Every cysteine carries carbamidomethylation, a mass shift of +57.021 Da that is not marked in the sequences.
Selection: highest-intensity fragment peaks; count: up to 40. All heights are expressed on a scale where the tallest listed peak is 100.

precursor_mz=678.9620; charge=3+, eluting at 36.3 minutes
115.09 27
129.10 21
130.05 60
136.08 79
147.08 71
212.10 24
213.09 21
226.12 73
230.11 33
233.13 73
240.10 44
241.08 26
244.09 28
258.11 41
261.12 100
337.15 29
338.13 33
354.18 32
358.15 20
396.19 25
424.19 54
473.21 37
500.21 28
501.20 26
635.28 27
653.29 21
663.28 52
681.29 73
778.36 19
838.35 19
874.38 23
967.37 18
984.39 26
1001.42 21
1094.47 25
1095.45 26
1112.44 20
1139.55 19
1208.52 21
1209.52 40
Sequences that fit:
1) QEPYYPQQYGHYGYNQ (0.90)
Mods: none
Chemical formula: C94H119N23O29
Precursor error: +4.8 ppm
Share of listed intensity explained: 69%
Backbone bonds with an ion: 7 of 15
Peak assignments: 147.08: y1 | 261.12: y2 | 424.19: y3 | 838.35: y7 | 1001.42: y8 | 501.20: y8 2+ | 258.11: b2 | 681.29: b5 | 130.05: y1-NH3 | 244.09: y2-NH3 | 984.39: y8-NH3 | 1112.44: y9-NH3 | 240.10: b2-H2O | 241.08: b2-NH3 | 337.15: b3-H2O | 338.13: b3-NH3 | 500.21: b4-H2O | 663.28: b5-H2O | 230.11: a2 | 653.29: a5 | 226.12: internal PQ | 354.18: internal PQQ | 358.15: internal YGH | 136.08: Imm-Y

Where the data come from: The material is from Homo sapiens. The peptide ions were fragmented by HCD.